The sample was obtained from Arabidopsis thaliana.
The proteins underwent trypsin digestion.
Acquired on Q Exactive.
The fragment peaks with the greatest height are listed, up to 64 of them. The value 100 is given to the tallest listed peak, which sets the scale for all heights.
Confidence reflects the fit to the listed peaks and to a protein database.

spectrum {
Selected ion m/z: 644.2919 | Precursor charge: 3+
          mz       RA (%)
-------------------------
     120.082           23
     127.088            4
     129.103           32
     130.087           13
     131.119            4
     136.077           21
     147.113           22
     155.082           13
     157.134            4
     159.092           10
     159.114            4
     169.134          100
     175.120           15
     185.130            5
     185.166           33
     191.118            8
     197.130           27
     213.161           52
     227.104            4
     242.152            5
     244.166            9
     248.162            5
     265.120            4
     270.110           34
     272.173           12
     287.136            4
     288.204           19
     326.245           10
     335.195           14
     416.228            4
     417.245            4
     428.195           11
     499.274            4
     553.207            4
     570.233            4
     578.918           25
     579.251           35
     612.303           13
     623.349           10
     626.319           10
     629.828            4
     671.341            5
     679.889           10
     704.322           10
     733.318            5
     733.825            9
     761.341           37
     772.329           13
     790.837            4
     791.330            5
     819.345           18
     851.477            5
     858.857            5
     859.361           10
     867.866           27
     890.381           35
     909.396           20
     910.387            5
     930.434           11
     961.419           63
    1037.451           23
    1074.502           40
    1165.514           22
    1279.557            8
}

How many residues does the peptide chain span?
18 amino acid residues.

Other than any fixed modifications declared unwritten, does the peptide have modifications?
Yes, carbamidomethylation on C13.

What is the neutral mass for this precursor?
1929.854 Da, the result of (m/z minus 1.00728) times 3.

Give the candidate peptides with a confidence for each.
PVPGDWNGAGAHC(cam)NYSTK 0.99

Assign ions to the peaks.
- y1-H2O, 129.103
- y1-NH3, 130.087
- Imm-Y, 136.077
- y1, 147.113
- Imm-W, 159.092
- a2, 169.134
- b2, 197.130
- y2, 248.162
- int. PGD, 270.110
- y3, 335.195
- int. PGDWN, 570.233
- y16^3+, 578.918
- y16^3+ isotope, 579.251
- y5, 612.303
- y13^2+, 733.318
- y6, 772.329
- y14^2+, 790.837
- y15^2+, 819.345
- y16-NH3^2+, 859.361
- y16^2+, 867.866
- y7, 909.396
- y9, 1037.451
- y11, 1165.514
- y12, 1279.557